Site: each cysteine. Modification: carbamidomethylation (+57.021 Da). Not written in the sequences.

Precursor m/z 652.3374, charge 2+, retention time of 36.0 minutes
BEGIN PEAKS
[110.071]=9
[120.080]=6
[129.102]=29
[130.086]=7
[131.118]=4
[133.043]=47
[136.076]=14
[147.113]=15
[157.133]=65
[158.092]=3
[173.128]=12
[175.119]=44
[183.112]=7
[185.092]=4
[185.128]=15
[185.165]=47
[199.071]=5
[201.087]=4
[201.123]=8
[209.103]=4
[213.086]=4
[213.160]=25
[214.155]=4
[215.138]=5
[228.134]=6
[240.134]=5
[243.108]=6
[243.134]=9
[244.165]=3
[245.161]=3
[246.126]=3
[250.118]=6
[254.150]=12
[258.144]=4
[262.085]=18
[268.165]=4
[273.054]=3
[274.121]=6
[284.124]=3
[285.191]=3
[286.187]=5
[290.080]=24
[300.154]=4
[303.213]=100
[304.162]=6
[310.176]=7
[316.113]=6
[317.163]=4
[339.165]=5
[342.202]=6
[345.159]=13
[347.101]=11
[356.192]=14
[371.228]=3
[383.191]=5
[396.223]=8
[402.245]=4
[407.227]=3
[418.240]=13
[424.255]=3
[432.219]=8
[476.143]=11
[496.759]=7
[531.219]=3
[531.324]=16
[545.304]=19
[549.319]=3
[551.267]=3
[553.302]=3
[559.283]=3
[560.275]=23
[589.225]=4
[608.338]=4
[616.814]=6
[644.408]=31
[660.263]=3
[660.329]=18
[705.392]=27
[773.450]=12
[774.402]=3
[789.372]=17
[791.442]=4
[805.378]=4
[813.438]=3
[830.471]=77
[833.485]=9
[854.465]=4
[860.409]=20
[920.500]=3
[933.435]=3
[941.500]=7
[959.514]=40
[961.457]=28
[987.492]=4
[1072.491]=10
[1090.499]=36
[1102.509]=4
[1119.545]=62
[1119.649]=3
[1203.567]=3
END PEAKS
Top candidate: ALCEGEIIDKR
ID confidence: secure
PTMs: only the fixed ones
Mass error: +0.0 ppm
Intensity explained: 55%
Bond coverage: 10 of 10
Protein: Structural maintenance of chromosomes protein 5 (SMC5, Q8IY18)
Protein positions: 415-425
Organism: Homo sapiens
Measured neutral mass: 1302.660 Da
Fragment annotation: Imm-C(cam) (133.043), a2+ (157.133), y1-NH3+ (158.092), y1+ (175.119), b2+ (185.128), int. EI-CO (215.138), int. EI (243.134), int. LC-CO (246.126), int. CE-CO (262.085), int. LC (274.121), y2-NH3+ (286.187), int. CE (290.080), int. GEI (300.154), y2+ (303.213), int. EGE (316.113), a3+ (317.163), int. IID (342.202), b3+ (345.159), int. CEG (347.101), y7-NH3++ (407.227), y3+ (418.240), int. CEGE (476.143), b5+ (531.219), y4+ (531.324), y9-H2O++ (551.267), y9++ (560.275), y10++ (616.814), y5+ (644.408), b6+ (660.263), y6+ (773.450), y7-NH3+ (813.438), y7+ (830.471), y8-H2O+ (941.500), y8+ (959.514), y9-NH3+ (1102.509), y9+ (1119.545)

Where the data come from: The sample was obtained from Homo sapiens. Recorded for this sample: clinical group: histologically normal; time: adult; material: B cells; extract: basic reversed-phase peptide fractionation; method: basic reversed-phase fractionation, LTQ Orbitrap Elite; fraction: 19. Enzymatic digestion was performed using trypsin. The experiment used HCD for fragmentation.